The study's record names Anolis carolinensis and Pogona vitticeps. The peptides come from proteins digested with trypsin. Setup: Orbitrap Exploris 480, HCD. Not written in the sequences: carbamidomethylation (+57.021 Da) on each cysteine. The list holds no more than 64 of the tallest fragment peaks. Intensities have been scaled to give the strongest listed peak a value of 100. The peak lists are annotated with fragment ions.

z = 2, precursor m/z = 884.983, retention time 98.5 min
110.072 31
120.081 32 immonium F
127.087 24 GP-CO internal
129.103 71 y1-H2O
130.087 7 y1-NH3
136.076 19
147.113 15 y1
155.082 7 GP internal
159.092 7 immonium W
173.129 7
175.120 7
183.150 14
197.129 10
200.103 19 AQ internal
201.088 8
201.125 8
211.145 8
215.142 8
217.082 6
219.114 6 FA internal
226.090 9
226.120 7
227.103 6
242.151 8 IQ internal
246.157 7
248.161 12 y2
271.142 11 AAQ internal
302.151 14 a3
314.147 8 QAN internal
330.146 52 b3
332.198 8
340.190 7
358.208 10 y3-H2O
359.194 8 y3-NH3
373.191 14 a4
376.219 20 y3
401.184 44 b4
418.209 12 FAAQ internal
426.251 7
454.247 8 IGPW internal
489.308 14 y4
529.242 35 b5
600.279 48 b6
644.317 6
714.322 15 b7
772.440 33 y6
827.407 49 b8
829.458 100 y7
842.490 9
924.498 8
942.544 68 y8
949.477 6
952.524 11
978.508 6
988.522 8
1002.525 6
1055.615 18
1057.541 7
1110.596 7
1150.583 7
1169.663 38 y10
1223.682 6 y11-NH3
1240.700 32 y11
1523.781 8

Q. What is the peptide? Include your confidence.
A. (pyro)-QFAAQANIIGPWIQTK
Assignment confidence: 99%

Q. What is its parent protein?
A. Alpha-actinin-3 (ACTN3, A0A6J0V847, Pogona vitticeps), residues 643 to 658.

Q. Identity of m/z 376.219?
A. Ion y3 is the peak at m/z 376.219: the last 3 residues (QTK), charge 1+.

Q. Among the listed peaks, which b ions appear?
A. b3, b4, b5, b6, b7 and b8.